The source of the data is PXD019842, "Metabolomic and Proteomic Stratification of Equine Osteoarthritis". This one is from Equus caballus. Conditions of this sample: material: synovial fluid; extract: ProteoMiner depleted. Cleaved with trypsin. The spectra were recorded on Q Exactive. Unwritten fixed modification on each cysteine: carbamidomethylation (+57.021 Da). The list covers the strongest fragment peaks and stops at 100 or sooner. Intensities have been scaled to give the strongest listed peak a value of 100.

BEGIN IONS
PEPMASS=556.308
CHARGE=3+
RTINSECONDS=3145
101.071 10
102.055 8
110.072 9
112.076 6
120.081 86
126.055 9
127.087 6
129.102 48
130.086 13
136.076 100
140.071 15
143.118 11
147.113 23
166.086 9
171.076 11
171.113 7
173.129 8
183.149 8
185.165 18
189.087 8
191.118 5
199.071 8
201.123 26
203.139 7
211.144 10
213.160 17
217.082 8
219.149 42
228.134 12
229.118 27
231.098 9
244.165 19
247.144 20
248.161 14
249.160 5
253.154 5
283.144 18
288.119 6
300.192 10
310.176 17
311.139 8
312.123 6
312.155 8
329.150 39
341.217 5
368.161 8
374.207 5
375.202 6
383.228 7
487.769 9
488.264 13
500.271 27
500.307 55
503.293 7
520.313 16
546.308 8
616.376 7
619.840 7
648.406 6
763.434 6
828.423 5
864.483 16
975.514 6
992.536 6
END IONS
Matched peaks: y1 +K (147.113); y2 +Y (310.176); y4 +PI (520.313); y5 +K (648.406); y6 +D (763.434); y7 +T (864.483); y8 +Q (992.536); y9++ +V (546.308); y10++ +F (619.840); b2 +ES (217.082); y1-H2O (129.102); y1-NH3 (130.086); y8-NH3 (975.514); y8-H2O++ (487.769); y8-NH3++ (488.264); b2-H2O (199.071); b3-H2O (312.155); a1 (102.055); a2 (189.087); SLV internal (300.192); PIY internal (374.207); FVQ internal (375.202); immonium Q (101.071); immonium F (120.081); immonium Y (136.076)
First choice: ESLVFVQTDKPIYK (confidence 0.99)
PTMs: none | Calculated monoisotopic mass: 1665.8978 Da | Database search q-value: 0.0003 | Order not fixed by the main ion series: E1-S2, L3-V4, P11-I12